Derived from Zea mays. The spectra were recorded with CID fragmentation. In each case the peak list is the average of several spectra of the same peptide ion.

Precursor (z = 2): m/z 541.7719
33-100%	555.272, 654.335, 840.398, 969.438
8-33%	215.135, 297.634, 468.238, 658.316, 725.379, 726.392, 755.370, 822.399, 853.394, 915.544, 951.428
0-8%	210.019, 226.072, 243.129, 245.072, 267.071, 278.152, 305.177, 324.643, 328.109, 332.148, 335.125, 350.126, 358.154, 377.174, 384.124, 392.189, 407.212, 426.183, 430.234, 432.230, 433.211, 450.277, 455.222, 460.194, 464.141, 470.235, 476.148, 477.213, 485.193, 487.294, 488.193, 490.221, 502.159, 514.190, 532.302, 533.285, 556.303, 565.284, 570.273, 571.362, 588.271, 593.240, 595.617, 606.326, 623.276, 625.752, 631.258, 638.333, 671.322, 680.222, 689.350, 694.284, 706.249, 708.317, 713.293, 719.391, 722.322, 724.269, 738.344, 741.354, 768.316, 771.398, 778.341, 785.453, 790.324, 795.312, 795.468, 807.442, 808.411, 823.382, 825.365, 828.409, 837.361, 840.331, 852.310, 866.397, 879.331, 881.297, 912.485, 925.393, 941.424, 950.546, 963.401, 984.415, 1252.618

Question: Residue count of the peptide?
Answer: Its length is 10 residues.

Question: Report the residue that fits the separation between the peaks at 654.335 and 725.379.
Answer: The match is alanine (A): gap 71.044, residue mass 71.037.

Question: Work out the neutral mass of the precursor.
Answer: Using (m/z − 1.00728) × 2, the mass is 1081.529 Da.

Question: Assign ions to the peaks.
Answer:
| m/z | ion |
|---|---|
| 305.177 | y3 |
| 468.238 | y4 |
| 555.272 | y5 |
| 654.335 | y6 |
| 725.379 | y7 |
| 840.398 | y8 |
| 969.438 | y9 |
| 243.129 | b2 |
| 358.154 | b3 |
| 778.341 | b7 |
| 822.399 | y8-H2O |
| 823.382 | y8-NH3 |
| 951.428 | y9-H2O |
| 215.135 | a2 |
| 245.072 | int ED |
| 726.392 | y7 M+1 |

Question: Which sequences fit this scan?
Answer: LEDAVSYGTK
Confidence: 99%

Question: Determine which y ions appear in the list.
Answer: y3, y4, y5, y6, y7, y8 and y9.

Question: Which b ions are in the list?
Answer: b2, b3 and b7.

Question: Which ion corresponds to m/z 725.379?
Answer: m/z 725.379 represents y7, namely the last 7 residues (AVSYGTK), charge 1+.